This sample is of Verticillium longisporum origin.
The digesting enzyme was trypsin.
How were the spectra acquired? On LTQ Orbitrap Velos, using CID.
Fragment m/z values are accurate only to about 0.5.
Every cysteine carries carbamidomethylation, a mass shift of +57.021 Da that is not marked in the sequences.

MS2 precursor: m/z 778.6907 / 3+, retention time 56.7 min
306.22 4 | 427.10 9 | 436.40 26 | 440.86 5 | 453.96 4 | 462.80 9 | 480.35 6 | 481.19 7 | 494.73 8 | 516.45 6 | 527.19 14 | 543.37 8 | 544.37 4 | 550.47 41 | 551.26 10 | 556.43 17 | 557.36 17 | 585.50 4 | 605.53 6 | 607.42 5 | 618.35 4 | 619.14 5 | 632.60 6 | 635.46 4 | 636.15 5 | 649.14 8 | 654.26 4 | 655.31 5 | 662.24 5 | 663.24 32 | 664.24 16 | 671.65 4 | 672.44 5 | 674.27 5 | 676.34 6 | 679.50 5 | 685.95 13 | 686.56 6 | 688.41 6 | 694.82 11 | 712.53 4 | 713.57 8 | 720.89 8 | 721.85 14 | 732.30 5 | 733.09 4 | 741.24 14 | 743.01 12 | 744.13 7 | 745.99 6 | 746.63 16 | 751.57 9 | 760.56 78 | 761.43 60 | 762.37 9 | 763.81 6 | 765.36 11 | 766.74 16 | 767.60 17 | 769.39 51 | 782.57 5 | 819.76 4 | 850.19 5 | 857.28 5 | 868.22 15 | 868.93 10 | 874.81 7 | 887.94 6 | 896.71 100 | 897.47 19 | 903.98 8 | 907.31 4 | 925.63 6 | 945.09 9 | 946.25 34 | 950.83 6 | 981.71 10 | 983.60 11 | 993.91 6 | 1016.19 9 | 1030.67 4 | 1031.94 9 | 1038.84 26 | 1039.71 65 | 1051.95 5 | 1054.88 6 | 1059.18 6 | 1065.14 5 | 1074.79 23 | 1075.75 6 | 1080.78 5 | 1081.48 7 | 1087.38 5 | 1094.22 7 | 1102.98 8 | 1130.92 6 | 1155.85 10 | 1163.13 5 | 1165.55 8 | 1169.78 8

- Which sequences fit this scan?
  WADAVGDESYAWDALQPHFR, 99%

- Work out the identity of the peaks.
  y4 at 556.43 | y8 at 983.60 | y9 +W at 1169.78 | y12++ +SYA at 745.99 | y15++ +GDE at 896.71 | y16++ +V at 946.25 | y17++ +A at 981.71 | y18++ +D at 1038.84 | y19++ +A at 1074.79 | b5 at 543.37 | b11 at 1165.55 | b14++ +WDA at 769.39 | b14-H2O++ at 760.56 | y14++ or y7 at 868.22